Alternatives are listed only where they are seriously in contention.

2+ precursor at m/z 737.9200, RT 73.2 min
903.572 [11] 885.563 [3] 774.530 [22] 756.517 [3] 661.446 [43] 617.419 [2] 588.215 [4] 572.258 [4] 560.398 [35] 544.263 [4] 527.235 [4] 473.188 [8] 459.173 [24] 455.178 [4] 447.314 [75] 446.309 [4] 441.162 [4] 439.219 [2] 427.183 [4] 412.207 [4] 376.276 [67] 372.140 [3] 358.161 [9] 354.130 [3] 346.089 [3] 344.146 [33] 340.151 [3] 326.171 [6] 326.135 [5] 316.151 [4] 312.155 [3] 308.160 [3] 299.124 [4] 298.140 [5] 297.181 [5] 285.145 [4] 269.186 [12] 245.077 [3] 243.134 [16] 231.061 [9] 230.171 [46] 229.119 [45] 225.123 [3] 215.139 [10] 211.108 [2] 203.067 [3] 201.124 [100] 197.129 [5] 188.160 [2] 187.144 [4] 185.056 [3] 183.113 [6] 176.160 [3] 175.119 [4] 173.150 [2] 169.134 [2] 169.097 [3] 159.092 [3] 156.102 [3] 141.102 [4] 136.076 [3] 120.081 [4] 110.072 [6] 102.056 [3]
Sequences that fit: {"DIDDLELTLAK[TMT6plex]": "99%"}
Modifications: a TMT 6/10/11-plex tag on K11 | Error: +8.5 ppm | Share of listed intensity explained: 82% | Neutral mass: 1473.825 Da | Order not fixed by the main ion series: D1-I2
What each peak is:
  102.06 imm(E)
  187.14 int. LT-CO
  197.13 int. LT-H2O
  201.12 a2
  203.07 int. DD-CO
  211.11 b2-H2O
  215.14 int. LT
  225.12 int. LE-H2O
  229.12 b2
  230.17 tag ion
  231.06 int. DD
  243.13 int. LE
  316.15 a3
  326.14 b3-H2O
  340.15 int. DLE-H2O
  344.15 b3
  358.16 int. DLE
  376.28 y1
  441.16 b4-H2O
  447.31 y2
  459.17 b4
  473.19 int. DDLE
  544.26 a5
  560.40 y3
  572.26 b5
  661.45 y4
  756.52 y5-H2O
  774.53 y5
  885.56 y6-H2O
  903.57 y6

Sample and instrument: Taxonomy: Mus musculus. Recorded for this sample: material: skeletal muscle. The proteins underwent trypsin digestion. What were the spectra measured on? Q Exactive HF.